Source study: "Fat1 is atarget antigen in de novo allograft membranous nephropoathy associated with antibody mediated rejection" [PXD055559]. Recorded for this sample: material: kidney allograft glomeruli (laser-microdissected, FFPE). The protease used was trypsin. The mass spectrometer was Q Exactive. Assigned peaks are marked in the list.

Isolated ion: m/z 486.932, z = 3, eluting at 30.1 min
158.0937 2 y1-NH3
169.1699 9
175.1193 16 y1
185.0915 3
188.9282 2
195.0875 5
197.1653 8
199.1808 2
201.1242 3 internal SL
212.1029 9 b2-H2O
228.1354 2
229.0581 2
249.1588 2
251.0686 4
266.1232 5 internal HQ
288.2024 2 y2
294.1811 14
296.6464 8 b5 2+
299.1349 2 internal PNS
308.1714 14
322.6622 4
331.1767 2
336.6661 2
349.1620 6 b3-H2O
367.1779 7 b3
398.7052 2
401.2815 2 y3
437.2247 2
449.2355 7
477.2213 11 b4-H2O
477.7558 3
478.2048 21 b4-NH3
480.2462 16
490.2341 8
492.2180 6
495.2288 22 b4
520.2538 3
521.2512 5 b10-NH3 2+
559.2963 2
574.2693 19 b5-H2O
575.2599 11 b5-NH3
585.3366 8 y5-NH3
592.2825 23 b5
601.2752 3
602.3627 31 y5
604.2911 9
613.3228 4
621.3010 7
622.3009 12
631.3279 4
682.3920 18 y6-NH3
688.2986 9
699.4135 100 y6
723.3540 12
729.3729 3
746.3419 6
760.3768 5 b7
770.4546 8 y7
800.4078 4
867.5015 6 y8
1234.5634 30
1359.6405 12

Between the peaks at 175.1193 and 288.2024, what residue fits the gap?
Measured gap 113.0831 versus residue mass 113.0841: a match to leucine or isoleucine (L/I).

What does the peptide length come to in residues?
The peptide is 13 residues long.

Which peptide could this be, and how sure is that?
QTHQPPAPNSLIR
Certainty: secure, 99%
Lower-ranked matches: none close
Probable co-eluting peptide: LGHPDTLNQGEFK, 3+, precursor 485.91. Ions: y2 294.18, b3 308.17, y4 480.25, b5 520.25, b6 621.30